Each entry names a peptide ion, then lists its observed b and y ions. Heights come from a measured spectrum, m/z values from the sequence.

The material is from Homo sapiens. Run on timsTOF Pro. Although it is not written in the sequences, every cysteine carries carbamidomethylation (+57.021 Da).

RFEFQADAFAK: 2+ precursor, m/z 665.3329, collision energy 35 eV
[365.218, 0.475] = y3 / [433.219, 0.983] = b3 / [436.255, 0.983] = y4 / [551.282, 0.593] = y5 /
[580.288, 0.407] = b4 / [622.320, 0.424] = y6 / [708.346, 1.000] = b5 / [750.378, 0.763] = y7 /
[894.410, 0.356] = b7 / [965.448, 0.949] = b8 / [1112.516, 0.932] = b9 / [1183.553, 0.525] = b10

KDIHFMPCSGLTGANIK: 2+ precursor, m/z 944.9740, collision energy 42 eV
[260.197, 0.769] = y2 / [357.213, 0.286] = b3 / [374.240, 0.275] = y3 / [494.272, 0.483] = b4 /
[502.298, 0.428] = y5 / [603.346, 0.868] = y6 / [641.341, 1.000] = b5 / [716.430, 0.242] = y7 /
[772.381, 0.879] = b6 / [773.452, 0.132] = y8 / [860.484, 0.417] = y9 / [1020.514, 0.571] = y10 /
[1117.567, 0.308] = y11 / [1248.608, 0.725] = y12 / [1515.708, 0.264] = b14

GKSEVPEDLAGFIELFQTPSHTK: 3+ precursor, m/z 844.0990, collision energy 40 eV
[248.160, 0.636] = y2 / [273.156, 0.207] = b3 / [364.185, 0.386] = b7++ / [385.219, 0.550] = y3 /
[402.198, 0.693] = b4 / [421.698, 0.443] = b8++ / [472.251, 0.236] = y4 / [473.243, 0.521] = y8++ /
[501.267, 0.971] = b5 / [513.759, 0.293] = b10++ / [529.785, 0.329] = y9++ / [542.269, 0.322] = b11++ /
[569.304, 0.857] = y5 / [594.306, 0.079] = y10++ / [598.320, 0.450] = b6 / [615.804, 0.857] = b12++ /
[650.848, 0.350] = y11++ / [670.352, 1.000] = y6 / [672.346, 0.307] = b13++ / [724.383, 0.086] = y12++ /
[727.362, 0.071] = b7 / [736.867, 0.157] = b14++ / [788.412, 0.271] = y14++ / [793.409, 0.229] = b15++ /
[798.410, 0.357] = y7 / [842.389, 0.479] = b8 / [844.954, 0.329] = y15++ / [945.479, 0.071] = y8 /
[955.473, 0.179] = b9 / [1015.515, 0.393] = y18++ / [1026.510, 0.150] = b10 / [1058.563, 0.229] = y9 /
[1065.049, 0.207] = y19++ / [1073.539, 0.371] = b20++ / [1083.532, 0.379] = b11 / [1187.605, 0.193] = y10 /
[1230.600, 0.300] = b12 / [1300.690, 0.336] = y11 / [1343.684, 0.071] = b13 / [1504.779, 0.229] = y13

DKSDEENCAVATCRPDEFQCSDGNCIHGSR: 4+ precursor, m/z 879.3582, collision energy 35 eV
[456.231, 0.790] = y4 / [569.315, 1.000] = y5 / [818.316, 0.263] = b7 / [1062.933, 0.579] = b18++ /
[1183.987, 0.263] = y20++ / [1233.521, 0.526] = y21++

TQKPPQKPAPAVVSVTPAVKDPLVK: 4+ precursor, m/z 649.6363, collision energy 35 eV
[246.181, 1.000] = y2 / [358.208, 0.410] = b3 / [455.261, 0.141] = b4 / [456.318, 0.474] = y4 /
[483.803, 0.308] = y9++ / [534.327, 0.474] = y10++ / [537.309, 0.859] = b10++ / [571.345, 0.539] = y5 /
[622.362, 0.526] = b12++ / [676.911, 0.692] = y13++ / [699.440, 0.282] = y6 / [715.412, 0.436] = b14++ /
[810.490, 0.692] = y16++ / [966.598, 0.321] = y9 / [1067.646, 0.474] = y10

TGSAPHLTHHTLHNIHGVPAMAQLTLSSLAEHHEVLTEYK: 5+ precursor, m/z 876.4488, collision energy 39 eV
[276.132, 0.639] = b6++ / [310.176, 0.530] = y2 / [317.146, 0.361] = b4 / [439.219, 0.626] = y3 /
[509.764, 0.542] = y8++ / [520.257, 1.000] = b10++ / [540.266, 0.494] = y4 / [570.781, 0.771] = b11++ /
[578.293, 0.832] = y9++ / [642.815, 0.855] = y10++ / [653.350, 0.807] = y5 / [678.333, 0.458] = y11++ /
[695.852, 0.843] = b13++ / [734.875, 0.410] = y12++ / [752.419, 0.626] = y6 / [752.874, 0.494] = b14++ /
[765.389, 0.928] = b8 / [778.391, 0.470] = y13++ / [809.416, 0.626] = b15++ / [821.907, 0.964] = y14++ /
[877.945, 0.325] = b16++ / [878.449, 0.916] = y15++ / [881.461, 0.832] = y7 / [902.448, 0.398] = b9 /
[906.456, 0.590] = b17++ / [928.973, 0.976] = y16++ / [955.990, 0.626] = b18++ / [985.515, 0.458] = y17++ /
[1018.520, 0.325] = y8 / [1040.035, 0.458] = b20++ / [1049.544, 0.578] = y18++ / [1085.063, 0.639] = y19++ /
[1105.555, 0.434] = b21++ / [1141.074, 0.530] = b22++ / [1150.583, 0.446] = y20++ / [1186.102, 0.301] = y21++ /
[1205.103, 0.554] = b23++ / [1234.628, 0.277] = y22++ / [1261.645, 0.470] = b24++ / [1312.673, 0.506] = y24++ /
[1468.743, 0.133] = y12